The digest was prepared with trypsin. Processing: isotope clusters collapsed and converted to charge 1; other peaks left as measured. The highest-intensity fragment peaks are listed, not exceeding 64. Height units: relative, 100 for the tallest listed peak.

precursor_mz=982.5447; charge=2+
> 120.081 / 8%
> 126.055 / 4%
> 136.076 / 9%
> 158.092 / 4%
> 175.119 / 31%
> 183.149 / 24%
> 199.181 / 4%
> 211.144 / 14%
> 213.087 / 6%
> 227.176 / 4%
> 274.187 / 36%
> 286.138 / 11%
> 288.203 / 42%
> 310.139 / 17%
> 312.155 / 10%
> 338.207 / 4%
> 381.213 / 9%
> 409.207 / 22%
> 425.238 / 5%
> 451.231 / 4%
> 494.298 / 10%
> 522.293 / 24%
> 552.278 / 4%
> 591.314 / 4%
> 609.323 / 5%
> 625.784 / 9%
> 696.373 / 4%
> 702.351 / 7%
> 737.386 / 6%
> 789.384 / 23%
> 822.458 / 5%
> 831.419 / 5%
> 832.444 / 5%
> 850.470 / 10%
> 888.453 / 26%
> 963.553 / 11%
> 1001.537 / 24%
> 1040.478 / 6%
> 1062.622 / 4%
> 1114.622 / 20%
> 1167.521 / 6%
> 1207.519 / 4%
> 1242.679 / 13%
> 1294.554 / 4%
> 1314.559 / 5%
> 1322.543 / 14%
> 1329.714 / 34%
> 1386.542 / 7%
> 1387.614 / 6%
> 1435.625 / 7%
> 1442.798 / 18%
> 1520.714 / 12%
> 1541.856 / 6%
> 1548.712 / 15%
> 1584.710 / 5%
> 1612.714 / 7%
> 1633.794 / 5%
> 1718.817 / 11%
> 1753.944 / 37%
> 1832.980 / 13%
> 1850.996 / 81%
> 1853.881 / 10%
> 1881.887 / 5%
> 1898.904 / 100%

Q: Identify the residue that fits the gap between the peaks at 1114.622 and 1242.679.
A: They sit 128.057 apart, and that matches glutamine (Q) (residue mass 128.059).

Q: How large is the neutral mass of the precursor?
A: Subtract 1.00728 from the m/z and multiply the result by 2: 1963.075 Da.

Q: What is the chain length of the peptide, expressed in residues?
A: Residues: 18.

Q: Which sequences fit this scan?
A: IPPDVLSQLIVSANQDVR
Conf.: 0.99
Other candidates: none close

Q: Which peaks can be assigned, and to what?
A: 175.12 y1, 274.19 y2, 702.35 y6, 789.38 y7, 888.45 y8, 1001.54 y9, 1114.62 y10, 1242.68 y11, 1329.71 y12, 1442.80 y13, 1541.86 y14, 1753.94 y16, 1851.00 y17, 211.14 b2, 522.29 b5, 850.47 b8, 963.55 b9, 158.09 y1-NH3, 1832.98 y17-H2O, 183.15 a2, 494.30 a5, 199.18 int(LI-CO), 213.09 int(PD), 227.18 int(LI), 310.14 int(PPD), 312.16 int(PDV), 409.21 int(PPDV), 425.24 int(PDVL), 609.32 int(PPDVLS)

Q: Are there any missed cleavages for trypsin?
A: No missed cleavages.

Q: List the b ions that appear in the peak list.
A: b2, b5, b8 and b9.